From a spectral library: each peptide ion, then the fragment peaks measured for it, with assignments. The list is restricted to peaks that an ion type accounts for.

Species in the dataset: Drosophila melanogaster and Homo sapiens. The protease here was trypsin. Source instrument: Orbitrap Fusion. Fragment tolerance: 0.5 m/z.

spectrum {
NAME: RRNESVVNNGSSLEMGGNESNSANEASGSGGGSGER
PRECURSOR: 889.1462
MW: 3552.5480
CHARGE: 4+
# Product m/z	Rel. Int.	assignment
371.89	156	b6++
421.37	219	b7++
562.13	186	y6+
619.26	686	y7+
706.12	465	y8+
707.26	270	y8+ iso1
763.26	218	y9+
772.01	428	b14++
832.33	219	y10-H2O+
837.36	928	b15++
850.22	999	y10+
851.16	623	y10+ iso1
866.13	368	b16++
878.35	515	b25+++
921.30	515	y11+
922.23	191	y11+ iso1
951.40	287	b18++
1016.06	335	b19++
1050.33	338	y12+
1164.31	202	y13+
1252.67	256	b24++
}
P(correct): 99%

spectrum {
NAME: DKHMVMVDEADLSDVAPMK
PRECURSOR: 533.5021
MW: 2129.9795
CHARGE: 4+
# Product m/z	Rel. Int.	assignment
129.10	345	y1-H2O+
147.07	300	y1+
244.15	168	b2+
278.14	160	y2+
375.19	947	y3+
376.22	188	y3+ iso1
381.19	155	b3+
446.21	552	y4+
447.16	170	y4+ iso1
478.74	449	b8++
512.15	150	b4+
543.29	268	b9++
545.30	407	y5+
611.19	285	b5+
636.31	999	b11++
660.26	494	y6+
683.89	276	b12-H2O++
747.29	623	y7+
748.25	197	y7+ iso1
793.85	157	b14++
}
P(correct): 99%

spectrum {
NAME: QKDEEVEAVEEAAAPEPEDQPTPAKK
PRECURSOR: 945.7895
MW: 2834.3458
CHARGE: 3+
# Product m/z	Rel. Int.	assignment
129.12	571	b2++ or y1-H2O+
229.00	245	a2+
239.13	314	b2-H2O+
240.14	419	b2-NH3+
443.21	451	y4+
465.32	389	b8++
555.69	999	y10++
579.34	328	b10++
630.33	269	b5+
641.42	500	y6+
643.99	446	b11++
668.66	822	y12++
679.23	684	b12++
704.36	547	y13++
705.72	417	b13-H2O++
711.32	216	b6-H2O+
712.30	325	b6-NH3+
769.36	318	y7+
858.49	259	b7+
884.38	226	y8+
912.27	284	b8-NH3+ or b17++
954.22	193	y18++
1011.30	281	b9-NH3+
1054.45	444	y20++
1110.46	815	y10+
1111.61	692	y10+ iso1
1336.54	333	y12+
1337.64	193	y12+ iso1
}
P(correct): 99%

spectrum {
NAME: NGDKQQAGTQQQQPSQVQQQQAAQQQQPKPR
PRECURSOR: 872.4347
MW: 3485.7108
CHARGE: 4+
# Product m/z	Rel. Int.	assignment
497.31	87	y4+
543.16	58	b5+
578.90	121	b11++
671.22	100	b6+
706.86	109	b13++
881.47	40	y7+
882.42	89	b9-H2O+ or y15++
989.51	57	y17++
1009.43	50	y8+
1028.37	42	b10+
1038.15	999	y18++
1102.26	116	y19++
1166.22	69	y20++
}
P(correct): 99%